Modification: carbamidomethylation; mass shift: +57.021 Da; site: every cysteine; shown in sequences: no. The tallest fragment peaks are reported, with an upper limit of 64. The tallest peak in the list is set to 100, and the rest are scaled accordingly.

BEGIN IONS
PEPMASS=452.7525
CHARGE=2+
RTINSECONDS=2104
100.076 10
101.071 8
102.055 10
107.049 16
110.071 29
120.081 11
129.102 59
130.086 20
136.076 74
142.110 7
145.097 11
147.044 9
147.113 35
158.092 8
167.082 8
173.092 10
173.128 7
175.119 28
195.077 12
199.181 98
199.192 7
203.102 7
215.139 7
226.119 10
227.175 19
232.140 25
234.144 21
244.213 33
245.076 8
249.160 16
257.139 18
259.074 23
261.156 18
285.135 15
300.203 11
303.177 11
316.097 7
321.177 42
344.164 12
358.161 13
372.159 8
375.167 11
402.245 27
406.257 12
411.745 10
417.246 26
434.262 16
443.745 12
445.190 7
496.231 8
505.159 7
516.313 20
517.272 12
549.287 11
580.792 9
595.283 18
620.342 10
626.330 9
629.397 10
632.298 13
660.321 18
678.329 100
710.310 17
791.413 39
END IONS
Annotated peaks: 147.11 is y1 +K; 234.14 is y2 +S; 321.18 is y3 +S; 434.26 is y4 +I; 549.29 is y5 +D; 678.33 is y6 +E; 791.41 is y7 +I; 227.18 is b2 +II; 129.10 is y1-H2O; 130.09 is y1-NH3; 660.32 is y6-H2O; 199.18 is a2; 443.75 is prec-H2O++; 358.16 is int(IED); 445.19 is int(EDIS); 102.06 is immonium E
Rank 1: IIEDISSK (0.99)
PTMs: none
Monoisotopic mass: 903.4913 Da
Bonds covered: 7 of 7
Source protein: Elongator complex protein 2 (EHI_111020, C4M5I3)
Position in protein: 120-127

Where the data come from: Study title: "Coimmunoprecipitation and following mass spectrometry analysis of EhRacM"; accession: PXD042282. The sample was obtained from Entamoeba histolytica HM-1:IMSS. Sample details: strain: HM-1:IMSS; material: trophozoites; genotype: empty vector (pEhEx-HA mock); treatment: DSP crosslinking; medium: BIS medium; extract: anti-HA co-immunoprecipitation eluate. Cleavage enzyme: trypsin. Acquired on Orbitrap Fusion Lumos.